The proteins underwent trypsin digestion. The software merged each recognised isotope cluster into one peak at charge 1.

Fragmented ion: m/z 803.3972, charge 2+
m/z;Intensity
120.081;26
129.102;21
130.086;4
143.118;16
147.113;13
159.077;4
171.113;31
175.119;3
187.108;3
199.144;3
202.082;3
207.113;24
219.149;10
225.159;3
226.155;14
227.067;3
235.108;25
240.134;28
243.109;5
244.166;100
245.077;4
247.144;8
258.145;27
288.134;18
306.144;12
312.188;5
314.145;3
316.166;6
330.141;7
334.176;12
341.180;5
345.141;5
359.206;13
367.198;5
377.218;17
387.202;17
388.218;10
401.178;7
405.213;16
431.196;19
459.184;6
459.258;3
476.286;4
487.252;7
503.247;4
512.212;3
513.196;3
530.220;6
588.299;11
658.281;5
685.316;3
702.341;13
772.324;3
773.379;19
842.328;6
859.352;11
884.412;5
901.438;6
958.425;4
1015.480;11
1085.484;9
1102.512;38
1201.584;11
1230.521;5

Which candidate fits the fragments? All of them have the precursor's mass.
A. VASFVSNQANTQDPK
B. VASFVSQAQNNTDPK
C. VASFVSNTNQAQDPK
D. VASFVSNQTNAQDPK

Result: A, VASFVSNQANTQDPK. Totals of matched b and y ions: 13 for A, 8 for B, 10 for C and 11 for D.

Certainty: 0.99
Fragment ions:
m/z 120.081: imm. F
m/z 129.102: y(1)-H2O+
m/z 130.086: y(1)-NH3+
m/z 143.118: a(2)+
m/z 147.113: y(1)+
m/z 159.077: int AS
m/z 171.113: b(2)+
m/z 187.108: int VS
m/z 202.082: int SN
m/z 207.113: int SF-CO
m/z 219.149: int FV-CO
m/z 226.155: y(2)-H2O+
m/z 235.108: int SF
m/z 240.134: b(3)-H2O+
m/z 243.109: int NQ
m/z 244.166: y(2)+
m/z 247.144: int FV
m/z 258.145: b(3)+
m/z 288.134: int ASF-H2O
m/z 306.144: int ASF
m/z 314.145: int NQA
m/z 316.166: int SFV-H2O
m/z 330.141: int SNQ
m/z 334.176: int SFV
m/z 341.180: y(3)-H2O+
m/z 345.141: int TQD
m/z 377.218: a(4)+
m/z 387.202: b(4)-H2O+
m/z 401.178: int SNQA
m/z 405.213: b(4)+
m/z 459.184: int NTQD
m/z 487.252: y(4)+
m/z 588.299: y(5)+
m/z 685.316: y(6)-NH3+
m/z 702.341: y(6)+
m/z 773.379: y(7)+
m/z 884.412: y(8)-NH3+
m/z 901.438: y(8)+
m/z 1015.480: y(9)+
m/z 1085.484: y(10)-NH3+
m/z 1102.512: y(10)+
m/z 1201.584: y(11)+